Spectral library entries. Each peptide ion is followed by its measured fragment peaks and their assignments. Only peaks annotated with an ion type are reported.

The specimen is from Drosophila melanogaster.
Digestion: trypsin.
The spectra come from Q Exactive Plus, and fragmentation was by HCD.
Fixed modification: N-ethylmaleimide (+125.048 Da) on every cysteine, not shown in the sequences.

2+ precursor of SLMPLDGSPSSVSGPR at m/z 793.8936
628.32 Th / 100 "y13^2"
1255.63 Th / 53 "y13"
786.41 Th / 48 "y8"
201.12 Th / 39 "b2"
1045.49 Th / 33 "y11"
930.46 Th / 26 "y10"
693.84 Th / 23 "y14^2"
326.17 Th / 19 "int. PLD"
183.15 Th / 18 "int. PL-CO"
211.14 Th / 16 "int. PL"
173.13 Th / 15 "a2"
619.31 Th / 14 "y13-H2O^2"
175.12 Th / 11 "y1"
470.22 Th / 9 "int. PLDGS"
873.45 Th / 6 "y9"
1158.58 Th / 5 "y12"
332.16 Th / 5 "b3"
457.21 Th / 5 "int. MPLD"
416.22 Th / 4 "y4"
329.19 Th / 3 "y3"
185.09 Th / 3 "int. SP"
383.19 Th / 3 "int. PLDG"
Posterior probability: 99%

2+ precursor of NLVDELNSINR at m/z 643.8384
200.14 Th / 100 "a2"
960.47 Th / 88 "y8"
1059.54 Th / 71 "y9"
228.13 Th / 64 "b2"
327.20 Th / 27 "b3"
603.32 Th / 26 "y5"
175.12 Th / 25 "y1"
716.41 Th / 22 "y6"
845.45 Th / 22 "y7"
183.11 Th / 19 "int. SI-H2O"
201.12 Th / 10 "int. SI"
289.16 Th / 8 "y2"
489.28 Th / 7 "y4"
102.06 Th / 7 "Imm-E"
310.18 Th / 5 "b3-NH3"
943.45 Th / 5 "y8-NH3"
173.13 Th / 5 "int. SI-CO"
Posterior probability: 99%

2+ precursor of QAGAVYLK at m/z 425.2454
416.24 Th / 100 "precursor-H2O^2"
147.11 Th / 54 "y1"
101.07 Th / 44 "a1"
423.26 Th / 29 "y3"
650.39 Th / 28 "y6"
86.10 Th / 28 "Imm-L/I"
522.33 Th / 26 "y4"
72.08 Th / 23 "Imm-V"
129.07 Th / 23 "int. AG"
260.20 Th / 22 "y2"
130.09 Th / 21 "y1-NH3"
311.14 Th / 21 "b4-NH3"
129.10 Th / 21 "y1-H2O"
183.08 Th / 20 "b2-NH3"
572.28 Th / 19 "b6-H2O"
409.22 Th / 14 "b5-H2O"
172.11 Th / 12 "a2"
84.08 Th / 12 "Imm-K-NH3"
136.08 Th / 12 "Imm-Y"
410.20 Th / 10 "b5-NH3"
84.05 Th / 10 "Imm-Q-NH3"
182.09 Th / 8 "b2-H2O"
200.10 Th / 6 "b2"
685.37 Th / 6 "b7-H2O"
721.43 Th / 5 "y7"
228.13 Th / 4 "int. GAV"
593.37 Th / 4 "y5"
240.10 Th / 4 "b3-NH3"
242.19 Th / 4 "y2-H2O"
263.14 Th / 4 "int. VY"
261.67 Th / 4 "y4^2"
391.20 Th / 3 "int. GAVY"
310.15 Th / 3 "b4-H2O"
Posterior probability: 99%

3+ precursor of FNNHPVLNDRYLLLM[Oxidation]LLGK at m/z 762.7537
741.42 Th / 100 "precursor-CH4SO^3"
887.52 Th / 98 "y15^2"
485.23 Th / 48 "a4"
855.52 Th / 48 "y15-CH4SO^2"
204.13 Th / 43 "y2"
928.98 Th / 39 "b15^2"
513.22 Th / 36 "b4"
757.08 Th / 25 "precursor-NH3^3"
985.52 Th / 22 "b16^2"
855.46 Th / 22 "b14^2"
798.92 Th / 21 "b13^2"
262.12 Th / 21 "b2"
317.22 Th / 18 "y3"
956.05 Th / 13 "y16^2"
1042.06 Th / 10 "b17^2"
186.12 Th / 10 "y2-H2O"
252.11 Th / 9 "int. NH"
637.70 Th / 9 "y16^3"
376.16 Th / 8 "b3"
430.30 Th / 8 "y4"
675.72 Th / 8 "y17^3"
224.11 Th / 8 "int. NH-CO"
713.73 Th / 7 "y18^3"
924.55 Th / 7 "y16-CH4SO^2 M+1"
1070.57 Th / 6 "b18^2"
1013.07 Th / 6 "y17^2"
618.38 Th / 6 "y10^2"
756.75 Th / 6 "precursor-H2O^3"
924.05 Th / 5 "y16-CH4SO^2"
604.30 Th / 5 "b10^2"
709.34 Th / 5 "b6"
197.13 Th / 5 "int. PV"
Posterior probability: 99%

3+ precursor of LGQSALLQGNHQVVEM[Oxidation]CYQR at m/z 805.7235
1059.00 Th / 100 "y17^2"
923.42 Th / 86 "y14^2"
979.97 Th / 64 "y15^2"
1015.48 Th / 55 "y16^2"
802.85 Th / 52 "y12^2"
858.37 Th / 50 "y13-NH3^2"
1027.00 Th / 50 "y17-CH4SO^2"
1151.54 Th / 41 "y19^2"
1069.44 Th / 37 "y7"
299.17 Th / 33 "b3"
175.12 Th / 32 "y1"
970.38 Th / 31 "y6"
857.88 Th / 30 "y13-H2O^2"
1168.51 Th / 26 "y8"
947.97 Th / 24 "y15-CH4SO^2"
171.11 Th / 23 "b2"
891.42 Th / 21 "y14-CH4SO^2"
983.48 Th / 21 "y16-CH4SO^2"
1296.57 Th / 19 "y9"
1005.44 Th / 19 "y7-CH4SO"
457.24 Th / 18 "b5"
1143.03 Th / 17 "y19-NH3^2"
866.88 Th / 16 "y13^2"
570.33 Th / 15 "b6"
1050.49 Th / 14 "y17-NH3^2"
694.30 Th / 14 "y4"
1104.51 Th / 14 "y8-CH4SO"
1119.54 Th / 14 "y19-CH4SO^2"
272.16 Th / 14 "int. SAL"
841.33 Th / 14 "y5"
Posterior probability: 99%

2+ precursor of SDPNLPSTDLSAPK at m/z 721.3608
915.48 Th / 100 "y9"
212.10 Th / 52 "int. PN"
620.33 Th / 28 "y12^2"
325.19 Th / 28 "int. PNL"
129.10 Th / 25 "y1-H2O"
527.25 Th / 22 "b5"
244.17 Th / 14 "y2"
414.16 Th / 12 "b4"
147.11 Th / 9 "y1"
1028.56 Th / 9 "y10"
499.25 Th / 5 "a5"
611.82 Th / 5 "y12-NH3^2"
509.24 Th / 5 "b5-H2O"
297.19 Th / 5 "y3-H2O"
818.43 Th / 4 "y8"
515.32 Th / 4 "y5"
607.27 Th / 4 "b6-NH3"
203.07 Th / 4 "b2"
1142.60 Th / 3 "y11"
130.09 Th / 3 "y1-NH3"
184.11 Th / 3 "int. PN-CO"
169.10 Th / 3 "int. AP"
226.16 Th / 3 "y2-H2O"
514.78 Th / 3 "y10^2"
315.20 Th / 3 "y3"
175.07 Th / 3 "a2"
510.22 Th / 3 "b5-NH3"
Posterior probability: 99%